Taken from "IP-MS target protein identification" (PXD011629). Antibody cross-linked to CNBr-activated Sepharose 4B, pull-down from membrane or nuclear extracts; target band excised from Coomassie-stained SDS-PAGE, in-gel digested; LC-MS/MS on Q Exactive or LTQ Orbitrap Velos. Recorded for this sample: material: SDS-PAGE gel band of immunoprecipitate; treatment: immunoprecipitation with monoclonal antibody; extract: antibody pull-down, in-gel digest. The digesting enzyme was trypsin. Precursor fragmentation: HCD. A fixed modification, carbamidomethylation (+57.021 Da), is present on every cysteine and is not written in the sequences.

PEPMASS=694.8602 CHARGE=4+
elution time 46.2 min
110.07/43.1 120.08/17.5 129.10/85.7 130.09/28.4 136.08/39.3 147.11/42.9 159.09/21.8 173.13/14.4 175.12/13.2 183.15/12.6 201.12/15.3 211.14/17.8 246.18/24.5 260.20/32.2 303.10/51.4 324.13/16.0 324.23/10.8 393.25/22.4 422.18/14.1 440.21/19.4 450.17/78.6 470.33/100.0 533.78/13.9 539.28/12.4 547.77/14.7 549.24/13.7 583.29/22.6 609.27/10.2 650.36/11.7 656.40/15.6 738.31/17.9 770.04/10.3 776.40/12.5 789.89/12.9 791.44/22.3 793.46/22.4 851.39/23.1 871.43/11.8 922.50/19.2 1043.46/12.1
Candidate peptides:
- KTVAYHEAGHAVAGWYLEHADPLLK - 90%
Mods: none
Monoisotopic mass: 2775.4133 Da
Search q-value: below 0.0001
Protein: Mitochondrial inner membrane m-AAA protease component AFG3L2 (AFG3L2, Q9Y4W6)
Location: 569-593
Precursor neutral mass: 2775.412 Da
Residues the ladder does not order: K1-H10, V12-W15, A20-D21, P22-L23
Assignments: [(470.33, "y4"), (129.10, "y1-18"), (110.07, "H immonium"), (147.11, "y1"), (136.08, "Y immonium"), (260.20, "y2"), (130.09, "y1-17"), (583.29, "b11^2+"), (793.46, "y7"), (159.09, "W immonium"), (922.50, "y8"), (211.14, "int(PL)"), (324.13, "int(HAD)"), (656.40, "y6"), (201.12, "int(TV)"), (547.77, "b10^2+"), (173.13, "int(TV-28)"), (789.89, "b15^2+"), (183.15, "int(PL-28)"), (871.43, "b16^2+"), (324.23, "int(PLL)")]